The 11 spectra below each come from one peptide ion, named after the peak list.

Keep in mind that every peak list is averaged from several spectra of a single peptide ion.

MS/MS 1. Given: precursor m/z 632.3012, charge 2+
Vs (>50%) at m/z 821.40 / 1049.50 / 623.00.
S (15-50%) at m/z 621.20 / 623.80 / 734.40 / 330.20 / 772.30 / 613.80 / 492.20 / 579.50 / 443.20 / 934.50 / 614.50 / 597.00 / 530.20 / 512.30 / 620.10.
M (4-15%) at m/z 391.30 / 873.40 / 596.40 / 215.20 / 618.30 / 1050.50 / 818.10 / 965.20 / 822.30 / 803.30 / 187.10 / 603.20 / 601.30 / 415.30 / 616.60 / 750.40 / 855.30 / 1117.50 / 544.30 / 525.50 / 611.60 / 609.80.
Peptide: DVDLSLETDEK
Est. probability: 99%
Interpreted peaks: 187.10 (a2); 215.20 (b2); 330.20 (b3); 391.30 (y3); 415.30 (a4); 443.20 (b4); 492.20 (y4); 512.30 (b5-H2O); 525.50 (y9++); 530.20 (b5); 603.20 (y5-H2O); 621.20 (y5); 623.00 (prec-H2O++); 734.40 (y6); 772.30 (b7); 803.30 (y7-H2O); 821.40 (y7); 822.30 (y7 isotope); 855.30 (b8-H2O); 873.40 (b8); 934.50 (y8); 1049.50 (y9); 1050.50 (y9 isotope); 1117.50 (b10)

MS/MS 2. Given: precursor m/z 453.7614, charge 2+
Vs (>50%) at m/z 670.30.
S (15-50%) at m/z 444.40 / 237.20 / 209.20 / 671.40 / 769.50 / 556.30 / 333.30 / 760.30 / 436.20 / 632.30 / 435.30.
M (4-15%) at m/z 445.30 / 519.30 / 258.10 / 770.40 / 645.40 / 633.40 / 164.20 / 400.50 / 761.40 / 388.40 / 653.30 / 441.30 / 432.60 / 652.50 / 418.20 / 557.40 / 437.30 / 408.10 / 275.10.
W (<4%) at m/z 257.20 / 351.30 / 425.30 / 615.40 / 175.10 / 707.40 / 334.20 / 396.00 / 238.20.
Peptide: HVNPAIQK
Est. probability: 99%
Interpreted peaks: 209.20 (a2); 237.20 (b2); 257.20 (y2-H2O); 258.10 (y2-NH3); 275.10 (y2); 333.30 (b3-H2O); 351.30 (b3); 388.40 (y3); 441.30 (y4-H2O); 444.40 (prec-H2O++); 519.30 (b5); 556.30 (y5); 557.40 (y5 isotope); 615.40 (b6-NH3); 632.30 (b6); 633.40 (b6 isotope); 653.30 (y6-NH3); 670.30 (y6); 671.40 (y6 isotope); 760.30 (b7); 761.40 (b7 isotope); 769.50 (y7); 770.40 (y7 isotope)

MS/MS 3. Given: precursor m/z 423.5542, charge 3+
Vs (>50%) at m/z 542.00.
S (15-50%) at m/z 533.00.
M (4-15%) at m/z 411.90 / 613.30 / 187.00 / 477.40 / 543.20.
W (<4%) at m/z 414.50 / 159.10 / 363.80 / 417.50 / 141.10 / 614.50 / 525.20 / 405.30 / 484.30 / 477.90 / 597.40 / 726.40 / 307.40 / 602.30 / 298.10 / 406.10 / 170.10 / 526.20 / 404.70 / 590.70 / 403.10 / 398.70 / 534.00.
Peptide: GEENLIESHIK
Est. probability: 99%
Interpreted peaks: 159.10 (a2); 187.00 (b2); 363.80 (y6++); 411.90 (y7-NH3++); 417.50 (prec-H2O+++); 477.40 (y8++); 484.30 (y4); 525.20 (b5-H2O); 533.00 (y9-H2O++); 542.00 (y9++); 597.40 (y10-H2O++); 613.30 (y5); 726.40 (y6)

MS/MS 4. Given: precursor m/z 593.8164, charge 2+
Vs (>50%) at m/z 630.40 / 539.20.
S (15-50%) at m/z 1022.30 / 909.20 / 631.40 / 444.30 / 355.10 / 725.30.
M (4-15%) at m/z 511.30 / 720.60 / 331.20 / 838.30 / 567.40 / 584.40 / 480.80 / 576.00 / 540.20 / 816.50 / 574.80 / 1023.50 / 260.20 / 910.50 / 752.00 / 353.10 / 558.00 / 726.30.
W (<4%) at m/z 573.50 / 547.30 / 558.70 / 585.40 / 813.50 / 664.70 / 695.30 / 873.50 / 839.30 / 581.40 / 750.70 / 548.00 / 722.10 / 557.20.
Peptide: EPSGWWLALK
Est. probability: 99%
Interpreted peaks: 260.20 (y2); 331.20 (y3); 353.10 (b4-H2O); 444.30 (y4); 480.80 (y8++); 539.20 (b5-H2O); 540.20 (b5-H2O isotope); 557.20 (b5); 630.40 (y5); 631.40 (y5 isotope); 725.30 (b6-H2O); 816.50 (y6); 838.30 (b7-H2O); 839.30 (b7-H2O isotope); 873.50 (y7)

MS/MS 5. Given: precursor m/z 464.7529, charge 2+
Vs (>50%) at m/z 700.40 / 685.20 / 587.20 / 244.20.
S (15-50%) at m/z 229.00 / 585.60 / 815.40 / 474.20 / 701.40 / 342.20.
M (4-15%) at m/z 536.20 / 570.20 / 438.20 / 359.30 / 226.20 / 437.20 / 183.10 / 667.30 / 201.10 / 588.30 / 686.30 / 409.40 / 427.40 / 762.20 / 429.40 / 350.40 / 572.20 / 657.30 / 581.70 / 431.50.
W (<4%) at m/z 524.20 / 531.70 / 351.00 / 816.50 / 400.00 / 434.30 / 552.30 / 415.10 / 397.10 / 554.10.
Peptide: IDILDDPK
Est. probability: 99%
Interpreted peaks: 201.10 (a2); 226.20 (y2-H2O); 229.00 (b2); 244.20 (y2); 342.20 (b3); 359.30 (y3); 437.20 (b4-H2O); 474.20 (y4); 552.30 (b5-H2O); 570.20 (b5); 587.20 (y5); 588.30 (y5 isotope); 657.30 (a6); 667.30 (b6-H2O); 685.20 (b6); 686.30 (b6 isotope); 700.40 (y6); 701.40 (y6 isotope); 815.40 (y7); 816.50 (y7 isotope)

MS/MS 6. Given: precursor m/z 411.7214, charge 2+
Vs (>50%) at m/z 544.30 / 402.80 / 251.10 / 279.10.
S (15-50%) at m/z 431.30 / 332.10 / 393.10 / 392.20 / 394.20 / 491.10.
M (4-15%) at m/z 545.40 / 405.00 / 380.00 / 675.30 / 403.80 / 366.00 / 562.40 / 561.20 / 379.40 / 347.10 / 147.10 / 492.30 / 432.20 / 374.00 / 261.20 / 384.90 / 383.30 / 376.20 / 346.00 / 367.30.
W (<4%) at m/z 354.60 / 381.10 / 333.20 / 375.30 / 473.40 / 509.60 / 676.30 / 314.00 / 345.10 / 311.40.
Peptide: DYLVANK
Est. probability: 99%
Interpreted peaks: 147.10 (y1); 251.10 (a2); 261.20 (y2); 279.10 (b2); 332.10 (y3); 392.20 (b3); 402.80 (prec-H2O++); 431.30 (y4); 432.20 (y4 isotope); 544.30 (y5); 545.40 (y5 isotope); 562.40 (b5); 676.30 (b6)

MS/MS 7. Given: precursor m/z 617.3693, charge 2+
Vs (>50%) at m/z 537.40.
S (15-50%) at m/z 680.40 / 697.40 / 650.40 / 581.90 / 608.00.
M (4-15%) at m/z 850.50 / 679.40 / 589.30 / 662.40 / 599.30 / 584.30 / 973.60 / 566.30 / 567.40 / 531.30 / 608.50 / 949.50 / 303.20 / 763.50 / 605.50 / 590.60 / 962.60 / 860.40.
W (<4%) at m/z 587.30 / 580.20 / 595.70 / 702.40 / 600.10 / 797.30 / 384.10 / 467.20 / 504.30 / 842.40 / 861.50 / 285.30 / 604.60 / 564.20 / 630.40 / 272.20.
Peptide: ANVVSIIPPAPR
Est. probability: 99%
Interpreted peaks: 272.20 (y2); 285.30 (b3); 384.10 (b4); 537.40 (y5); 566.30 (b6-H2O); 581.90 (y11++); 584.30 (b6); 608.50 (prec-H2O++); 650.40 (y6); 679.40 (b7-H2O); 680.40 (b7-NH3); 697.40 (b7); 763.50 (y7); 850.50 (y8); 949.50 (y9); 962.60 (b10)

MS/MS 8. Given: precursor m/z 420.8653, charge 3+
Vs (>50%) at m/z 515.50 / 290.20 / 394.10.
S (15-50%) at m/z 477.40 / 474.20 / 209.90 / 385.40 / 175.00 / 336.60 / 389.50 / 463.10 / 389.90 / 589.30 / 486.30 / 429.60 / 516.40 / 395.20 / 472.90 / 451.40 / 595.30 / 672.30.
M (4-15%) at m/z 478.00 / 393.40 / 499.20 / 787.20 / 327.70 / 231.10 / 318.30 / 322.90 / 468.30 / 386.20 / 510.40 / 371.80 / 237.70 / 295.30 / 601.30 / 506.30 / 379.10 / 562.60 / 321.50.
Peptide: AREEDADALDR
Est. probability: 99%
Interpreted peaks: 175.00 (y1); 237.70 (y4++); 290.20 (y2); 295.30 (y5++); 336.60 (b6++); 394.10 (b7++); 429.60 (b8++); 468.30 (b4-H2O); 474.20 (y4); 477.40 (b9-H2O++); 486.30 (b4 or b9++); 589.30 (y5); 595.30 (y10++); 601.30 (b5); 672.30 (b6); 787.20 (b7)

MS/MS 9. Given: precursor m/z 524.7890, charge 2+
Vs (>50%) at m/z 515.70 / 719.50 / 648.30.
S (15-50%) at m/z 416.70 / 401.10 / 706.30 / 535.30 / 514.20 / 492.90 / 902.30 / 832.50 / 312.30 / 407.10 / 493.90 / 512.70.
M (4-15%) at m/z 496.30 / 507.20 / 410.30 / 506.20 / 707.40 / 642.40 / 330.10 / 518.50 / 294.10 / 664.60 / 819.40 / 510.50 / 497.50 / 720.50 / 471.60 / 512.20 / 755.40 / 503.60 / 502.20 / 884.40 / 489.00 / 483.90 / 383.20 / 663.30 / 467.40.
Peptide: DTLALQLM[+15.9949]K
Est. probability: 99%
Interpreted peaks: 294.10 (y2); 330.10 (b3); 383.20 (b4-H2O); 401.10 (b4); 407.10 (y3); 416.70 (y7++); 467.40 (y8++); 496.30 (b5-H2O); 514.20 (b5); 515.70 (prec-H2O++); 535.30 (y4); 642.40 (b6); 648.30 (y5); 719.50 (y6); 720.50 (y6 isotope); 755.40 (b7); 832.50 (y7); 884.40 (b8-H2O); 902.30 (b8)

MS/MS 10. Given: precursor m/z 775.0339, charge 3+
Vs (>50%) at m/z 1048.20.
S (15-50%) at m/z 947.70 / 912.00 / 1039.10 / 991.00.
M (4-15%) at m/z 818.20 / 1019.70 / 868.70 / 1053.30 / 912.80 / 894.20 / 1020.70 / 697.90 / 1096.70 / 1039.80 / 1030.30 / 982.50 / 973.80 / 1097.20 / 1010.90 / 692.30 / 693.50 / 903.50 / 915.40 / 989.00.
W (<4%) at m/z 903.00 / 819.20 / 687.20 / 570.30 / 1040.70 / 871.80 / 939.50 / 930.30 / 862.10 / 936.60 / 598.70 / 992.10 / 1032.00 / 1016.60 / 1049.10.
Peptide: DLGGSASTGDFTHAILERM[+15.9949]ESL
Est. probability: 90%
Interpreted peaks: 570.30 (b7-H2O); 818.20 (y14++); 868.70 (y15++); 912.00 (y16++); 947.70 (y17++); 991.00 (y18++); 1019.70 (y19++); 1039.10 (y20-H2O++); 1048.20 (y20++); 1053.30 (b20++)

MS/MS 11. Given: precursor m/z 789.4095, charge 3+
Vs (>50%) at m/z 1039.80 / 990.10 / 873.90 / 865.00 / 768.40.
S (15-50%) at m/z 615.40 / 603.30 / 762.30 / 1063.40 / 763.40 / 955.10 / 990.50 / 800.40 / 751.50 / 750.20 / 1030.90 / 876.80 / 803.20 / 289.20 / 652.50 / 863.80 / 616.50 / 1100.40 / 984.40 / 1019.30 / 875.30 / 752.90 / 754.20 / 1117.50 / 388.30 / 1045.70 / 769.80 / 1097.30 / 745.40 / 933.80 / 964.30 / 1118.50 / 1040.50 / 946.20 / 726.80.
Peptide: EAEQYFPVVSVQNLFNLVNR
Est. probability: 99%
Interpreted peaks: 289.20 (y2); 388.30 (y3); 603.30 (b5-H2O); 615.40 (y5); 616.50 (y5 isotope); 652.50 (y11++); 745.40 (y6-NH3); 750.20 (b6-H2O); 751.50 (y13++); 762.30 (y6); 768.40 (b6); 800.40 (y14++); 803.20 (b14++); 873.90 (y15++); 875.30 (y7); 876.80 (b15++); 933.80 (b16++); 946.20 (y16-H2O++ or b8-H2O); 955.10 (y16++); 964.30 (b8); 990.10 (b17++); 1019.30 (y17++); 1039.80 (b18++); 1063.40 (b9); 1117.50 (y9); 1118.50 (y9 isotope)

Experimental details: Source species: Schizosaccharomyces pombe. Fragmentation: CID. Low-resolution MS/MS; allow 0.5 m/z on fragment masses.